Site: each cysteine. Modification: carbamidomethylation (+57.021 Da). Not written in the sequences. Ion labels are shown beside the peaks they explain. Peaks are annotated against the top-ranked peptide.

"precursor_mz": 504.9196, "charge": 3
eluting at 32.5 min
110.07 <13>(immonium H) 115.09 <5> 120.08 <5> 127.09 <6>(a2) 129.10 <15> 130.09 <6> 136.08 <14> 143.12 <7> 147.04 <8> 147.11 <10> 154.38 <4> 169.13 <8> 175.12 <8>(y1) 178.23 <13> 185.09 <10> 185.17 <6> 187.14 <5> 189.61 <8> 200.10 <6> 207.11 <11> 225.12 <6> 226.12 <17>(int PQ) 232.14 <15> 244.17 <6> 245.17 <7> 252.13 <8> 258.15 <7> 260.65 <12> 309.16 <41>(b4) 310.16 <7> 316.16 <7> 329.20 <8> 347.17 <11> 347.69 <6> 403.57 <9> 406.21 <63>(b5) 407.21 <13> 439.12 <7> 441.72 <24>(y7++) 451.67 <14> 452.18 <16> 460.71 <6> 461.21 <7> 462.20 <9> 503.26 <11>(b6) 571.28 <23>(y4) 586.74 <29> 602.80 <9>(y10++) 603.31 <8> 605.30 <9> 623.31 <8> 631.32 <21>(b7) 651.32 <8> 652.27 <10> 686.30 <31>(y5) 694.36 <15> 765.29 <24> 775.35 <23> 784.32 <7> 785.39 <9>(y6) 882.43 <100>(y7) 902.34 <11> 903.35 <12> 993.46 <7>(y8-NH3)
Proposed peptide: PGGPPPQPVDMQHR (prob. 99%)
Mods: none | Calculated mass: 1511.7303 Da | Error: +4.4 ppm | Precursor neutral mass: 1511.737 Da

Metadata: Protease used: trypsin. The fragmentation method was HCD, and the measurements were made on Orbitrap Fusion Lumos.